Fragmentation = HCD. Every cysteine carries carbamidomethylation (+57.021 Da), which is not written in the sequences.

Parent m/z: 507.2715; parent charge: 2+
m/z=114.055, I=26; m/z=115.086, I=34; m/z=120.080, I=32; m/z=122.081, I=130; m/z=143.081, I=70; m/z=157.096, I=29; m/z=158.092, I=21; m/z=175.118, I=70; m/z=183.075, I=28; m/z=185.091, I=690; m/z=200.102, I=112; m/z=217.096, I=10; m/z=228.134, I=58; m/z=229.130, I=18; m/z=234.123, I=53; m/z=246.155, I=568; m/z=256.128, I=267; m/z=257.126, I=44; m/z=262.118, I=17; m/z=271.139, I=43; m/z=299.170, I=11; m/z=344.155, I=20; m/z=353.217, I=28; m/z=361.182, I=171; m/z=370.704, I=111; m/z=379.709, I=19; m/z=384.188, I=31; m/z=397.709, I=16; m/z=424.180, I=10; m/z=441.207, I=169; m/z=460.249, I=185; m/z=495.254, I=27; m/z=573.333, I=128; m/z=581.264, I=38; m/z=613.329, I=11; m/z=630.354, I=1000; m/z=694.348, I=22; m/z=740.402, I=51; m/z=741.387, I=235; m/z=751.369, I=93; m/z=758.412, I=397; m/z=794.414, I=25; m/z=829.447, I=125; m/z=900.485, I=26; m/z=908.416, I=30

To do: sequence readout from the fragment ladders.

Precursor neutral mass is 1012.528 Da (m/z 507.2715, charge state 2+).

In the y series, reading runs from the C-terminus and begins at water plus a proton (19.018):
y1 175.118: +156.100 = R
y2 246.155: +71.037 = A
y3 361.182: +115.027 = D
y4 460.249: +99.067 = V
y5 573.333: +113.084 = L/I
y6 630.354: +57.021 = G
y7 758.412: +128.058 = Q
y8 829.447: +71.035 = A
y9 900.485: +71.038 = A
Taking the last y ion from MH+ leaves 113.05 = A with the terminal +42.01

We read the b series from the N-terminus, starting from a proton (1.007):
b1 114.055: +113.048 = A with the terminal +42.01
b2 185.091: +71.036 = A
b3 256.128: +71.037 = A
b4 384.188: +128.060 = Q
b5 441.207: +57.019 = G

Record: peptide [Acetyl]-AAAQGLVDAR, matched; mass 1012.530 Da, calculated. The mass differences alone cannot distinguish L from I.

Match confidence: very strong
Peaks accounted for:
ion	m/z
y(6)	630.354
b(2)	185.091
y(2)	246.155
y(7)	758.412
b(3)	256.128
y(7)-NH3	741.387
y(4)	460.249
y(3)	361.182
b(5)	441.207
y(5)	573.333
y(8)	829.447
internal AQ	200.102
y(7)-H2O²⁺	370.704
internal AA	143.081
y(1)	175.118
a(3)	228.134
y(7)-H2O	740.402
internal AQG	257.126
internal AAQ	271.139
internal AA-CO	115.086
b(4)	384.188
a(2)	157.096
y(9)	900.485
b(1)	114.055
y(1)-NH3	158.092
y(3)-NH3	344.155
y(7)²⁺	379.709
y(2)-NH3	229.130
internal QGL	299.170
y(6)-NH3	613.329
b(5)-NH3	424.180